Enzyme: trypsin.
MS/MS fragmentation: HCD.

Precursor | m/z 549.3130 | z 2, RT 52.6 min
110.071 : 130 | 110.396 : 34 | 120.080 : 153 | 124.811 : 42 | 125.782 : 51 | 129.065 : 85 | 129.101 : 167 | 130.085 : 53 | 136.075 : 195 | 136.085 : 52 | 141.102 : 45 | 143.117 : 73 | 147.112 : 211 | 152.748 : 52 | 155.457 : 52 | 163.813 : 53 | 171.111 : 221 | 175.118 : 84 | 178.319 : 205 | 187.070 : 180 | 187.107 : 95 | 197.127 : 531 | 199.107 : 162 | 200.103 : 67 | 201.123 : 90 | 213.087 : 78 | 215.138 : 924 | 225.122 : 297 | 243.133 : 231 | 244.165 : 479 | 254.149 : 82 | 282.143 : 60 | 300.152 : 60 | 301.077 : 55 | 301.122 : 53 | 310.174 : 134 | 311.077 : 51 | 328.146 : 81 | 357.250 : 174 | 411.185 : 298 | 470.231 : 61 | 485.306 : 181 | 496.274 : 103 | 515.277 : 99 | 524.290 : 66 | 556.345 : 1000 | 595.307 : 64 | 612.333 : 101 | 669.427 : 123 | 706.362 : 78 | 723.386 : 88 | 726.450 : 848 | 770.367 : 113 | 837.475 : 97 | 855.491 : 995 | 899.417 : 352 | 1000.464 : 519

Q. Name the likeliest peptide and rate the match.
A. EIEGIAQLPK [near certain, 99%]

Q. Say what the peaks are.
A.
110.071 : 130 ? | 110.396 : 34 ? | 120.080 : 153 ? | 124.811 : 42 ? | 125.782 : 51 ? | 129.065 : 85 ? | 129.101 : 167 y1-18 | 130.085 : 53 y1-17 | 136.075 : 195 ? | 136.085 : 52 ? | 141.102 : 45 ? | 143.117 : 73 internal GI-28 | 147.112 : 211 y1 | 152.748 : 52 ? | 155.457 : 52 ? | 163.813 : 53 ? | 171.111 : 221 internal GI | 175.118 : 84 ? | 178.319 : 205 ? | 187.070 : 180 internal EG | 187.107 : 95 ? | 197.127 : 531 ? | 199.107 : 162 ? | 200.103 : 67 internal AQ | 201.123 : 90 ? | 213.087 : 78 ? | 215.138 : 924 a2 | 225.122 : 297 b2-18 | 243.133 : 231 b2 | 244.165 : 479 y2 | 254.149 : 82 ? | 282.143 : 60 internal IEG-18 | 300.152 : 60 internal IEG | 301.077 : 55 ? | 301.122 : 53 ? | 310.174 : 134 ? | 311.077 : 51 ? | 328.146 : 81 ? | 357.250 : 174 y3 | 411.185 : 298 b4-18 | 470.231 : 61 ? | 485.306 : 181 y4 | 496.274 : 103 ? | 515.277 : 99 ? | 524.290 : 66 ? | 556.345 : 1000 y5 | 595.307 : 64 b6-18 | 612.333 : 101 ? | 669.427 : 123 y6 | 706.362 : 78 ? | 723.386 : 88 ? | 726.450 : 848 y7 | 770.367 : 113 ? | 837.475 : 97 y8-18 | 855.491 : 995 y8 | 899.417 : 352 ? | 1000.464 : 519 ?

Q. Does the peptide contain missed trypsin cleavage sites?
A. It has none.

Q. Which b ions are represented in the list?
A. b2.